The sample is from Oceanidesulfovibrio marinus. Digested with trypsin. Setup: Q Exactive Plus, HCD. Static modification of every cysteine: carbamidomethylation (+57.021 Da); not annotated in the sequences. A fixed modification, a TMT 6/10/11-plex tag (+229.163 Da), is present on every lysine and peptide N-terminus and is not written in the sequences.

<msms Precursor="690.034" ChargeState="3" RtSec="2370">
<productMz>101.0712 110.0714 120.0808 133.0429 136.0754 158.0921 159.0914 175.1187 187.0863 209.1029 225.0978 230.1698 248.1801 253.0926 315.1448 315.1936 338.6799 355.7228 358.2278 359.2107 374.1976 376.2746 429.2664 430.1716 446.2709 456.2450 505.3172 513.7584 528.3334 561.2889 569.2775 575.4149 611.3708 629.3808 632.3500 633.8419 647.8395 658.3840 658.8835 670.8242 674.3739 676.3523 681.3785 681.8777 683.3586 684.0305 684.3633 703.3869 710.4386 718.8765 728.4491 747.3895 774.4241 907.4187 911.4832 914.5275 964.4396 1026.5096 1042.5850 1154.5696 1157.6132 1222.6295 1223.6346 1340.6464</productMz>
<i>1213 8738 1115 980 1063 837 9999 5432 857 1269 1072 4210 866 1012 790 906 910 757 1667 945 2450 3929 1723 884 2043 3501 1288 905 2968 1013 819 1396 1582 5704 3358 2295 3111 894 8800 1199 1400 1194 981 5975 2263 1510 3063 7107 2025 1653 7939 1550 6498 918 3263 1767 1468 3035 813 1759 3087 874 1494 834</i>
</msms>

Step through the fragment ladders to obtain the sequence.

The precursor's neutral mass is 2067.080 Da, given m/z 690.034 and charge 3+.

y series from the C-terminal end, starting value H2O + H+ (19.018):
y1 175.1187: +156.1009 = R
y? 446.2709: +271.1522 = a gap that this step does not resolve
y? 632.3500: +186.0791 = W
y? 703.3869: +71.0369 = A
y? 774.4241: +71.0372 = A
y? 911.4832: +137.0591 = H
y? 1026.5096: +115.0264 = D
y? 1154.5696: +128.0600 = Q
y? 1340.6464: +186.0768 = W
What is left from the last y ion to MH+: 727.44 = a gap that this step does not resolve

The b ions, taken from the N-terminus, build up from a proton (1.007):
b1 358.2278: +357.2205 = Q with the terminal +229.16
b2 429.2664: +71.0386 = A
b3 528.3334: +99.0670 = V
b4 629.3808: +101.0474 = T
b5 728.4491: +99.0683 = V
b6 914.5275: +186.0784 = W
b7 1042.5850: +128.0575 = Q
b8 1157.6132: +115.0282 = D

Combined: QAVTVWQDHAAW(271.1522 Da)R. These steps give only the mass of each gap.

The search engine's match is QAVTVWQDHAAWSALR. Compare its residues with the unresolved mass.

Gap 271.1522 -> SAL (271.153)
The peptide's calculated mass is 2067.085 Da.

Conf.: 99%
Peak assignments: Q immonium = 101.0712; H immonium = 110.0714; y1-17 = 158.0921; W immonium = 159.0914; y1 = 175.1187; int. HA = 209.1029; int. DH-28 = 225.0978; tag ion = 230.1698; int. DH = 253.0926; int. WQ = 315.1448; b1 = 358.2278; b2 = 429.2664; int. WQD = 430.1716; y4 = 446.2709; y8(2+) = 456.2450; y9(2+) = 513.7584; b3 = 528.3334; y10-17(2+) = 569.2775; b4-18 = 611.3708; b4 = 629.3808; y5 = 632.3500; b9(2+) = 647.8395; y11(2+) = 670.8242; b10(2+) = 683.3586; precursor-18(3+) = 684.0305; precursor-17(3+) = 684.3633; y6 = 703.3869; b5-18 = 710.4386; b11(2+) = 718.8765; b5 = 728.4491; y7 = 774.4241; y8 = 911.4832; b6 = 914.5275; y9 = 1026.5096; b7 = 1042.5850; y10 = 1154.5696; b8 = 1157.6132; y11 = 1340.6464